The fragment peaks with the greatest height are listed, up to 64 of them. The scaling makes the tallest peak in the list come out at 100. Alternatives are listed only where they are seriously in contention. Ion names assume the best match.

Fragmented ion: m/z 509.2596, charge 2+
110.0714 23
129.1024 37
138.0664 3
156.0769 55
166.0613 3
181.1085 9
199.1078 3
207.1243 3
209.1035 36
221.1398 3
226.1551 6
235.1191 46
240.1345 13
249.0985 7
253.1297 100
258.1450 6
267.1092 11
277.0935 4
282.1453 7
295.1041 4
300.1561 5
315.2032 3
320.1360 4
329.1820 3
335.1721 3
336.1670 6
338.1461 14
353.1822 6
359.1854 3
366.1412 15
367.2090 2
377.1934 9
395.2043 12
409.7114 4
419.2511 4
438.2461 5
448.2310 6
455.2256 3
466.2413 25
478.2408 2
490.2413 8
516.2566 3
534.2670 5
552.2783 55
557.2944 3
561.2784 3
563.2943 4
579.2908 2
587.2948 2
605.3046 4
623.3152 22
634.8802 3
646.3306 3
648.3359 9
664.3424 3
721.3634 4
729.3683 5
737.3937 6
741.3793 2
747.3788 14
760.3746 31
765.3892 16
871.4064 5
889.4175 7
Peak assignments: y1 +H 156.0769, y2 +P 253.1297, y4 +TT 455.2256, y5 +P 552.2783, y6 +A 623.3152, y7 +H 760.3746, y8 +E 889.4175, b2 +KE 258.1450, b3 +H 395.2043, b4 +A 466.2413, b5 +P 563.2943, b6 +T 664.3424, b7 +T 765.3892, y1-H2O 138.0664, y2-H2O 235.1191, y3-H2O 336.1670, y5-H2O 534.2670, y6-H2O 605.3046, y8-H2O 871.4064, b2-H2O 240.1345, b3-H2O 377.1934, b4-H2O 448.2310, b6-H2O 646.3306, b7-H2O 747.3788, a3 367.2090, a4 438.2461, a7 737.3937, internal HA-CO 181.1085, internal PT 199.1078, internal HA 209.1035, internal EH-H2O 249.0985, internal EH 267.1092, internal PTT-H2O 282.1453, internal PTT 300.1561, internal EHA-H2O 320.1360, internal EHA 338.1461, imm H 110.0714
Sequence: KEHAPTTPH
Assignment confidence: 99%
Mods: none | Monoisotopic mass: 1016.5039 Da | Share of listed intensity explained: 80% | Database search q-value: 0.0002 | Protein: Large ribosomal subunit protein bL9m (mrpl-9, Q95X39) | Protein positions: 268-276 | Neutral mass: 1016.505 Da | Peptide ends: one end was not made by the enzyme

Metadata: Sample: Caenorhabditis elegans. Conditions of this sample: strain: syp-4::ha(ie29); gfp::cosa-1(meIs8); genotype: HA-tagged SYP-4, GFP-tagged COSA-1; material: meiotic nuclei from germline; time: young adult (48 hours after L1); medium: peptone-enriched nematode growth medium with E. coli OP50; treatment: bait: anti-HA antibody (SYP-4::HA); extract: anti-HA immunoprecipitation, in-gel digestion. Proteolysis: chymotrypsin.